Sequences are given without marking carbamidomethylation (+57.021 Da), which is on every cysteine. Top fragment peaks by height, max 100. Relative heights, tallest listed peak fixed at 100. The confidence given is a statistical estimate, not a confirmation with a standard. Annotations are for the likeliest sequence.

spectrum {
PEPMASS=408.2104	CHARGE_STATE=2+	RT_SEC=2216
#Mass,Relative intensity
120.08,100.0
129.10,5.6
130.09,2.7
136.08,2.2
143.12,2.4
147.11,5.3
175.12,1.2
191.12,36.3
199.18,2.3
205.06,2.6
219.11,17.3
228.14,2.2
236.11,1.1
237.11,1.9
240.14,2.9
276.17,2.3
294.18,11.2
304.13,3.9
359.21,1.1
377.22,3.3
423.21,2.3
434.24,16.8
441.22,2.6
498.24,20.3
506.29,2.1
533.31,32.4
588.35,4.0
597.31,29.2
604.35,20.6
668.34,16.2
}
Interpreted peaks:
m/z 120.08: immonium F
m/z 191.12: a2
m/z 533.31: y5-CH4SO
m/z 597.31: y5
m/z 604.35: y6-CH4SO
m/z 498.24: y4
m/z 219.11: b2
m/z 434.24: y4-CH4SO
m/z 668.34: y6
m/z 294.18: y2
m/z 129.10: y1-H2O
m/z 147.11: y1
m/z 304.13: int(VGM(+15.99))
m/z 377.22: y3-CH4SO
m/z 130.09: y1-NH3
m/z 441.22: y3
m/z 205.06: int(GM(+15.99))
m/z 423.21: y3-H2O
m/z 276.17: y2-H2O
m/z 228.14: int(AVG)
Ranked matches:
  FAVGM(+15.99)FK, probability 99%
Molecular formula: C39H58N8O9S
Calculated mass: 814.4047 Da
Intensity explained: 94%
Backbone bonds with an ion: 6 of 6
Organism: Homo sapiens
Order not shown by the fragments: none

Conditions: The biological source of the sample is Homo sapiens. Acquired with HCD fragmentation.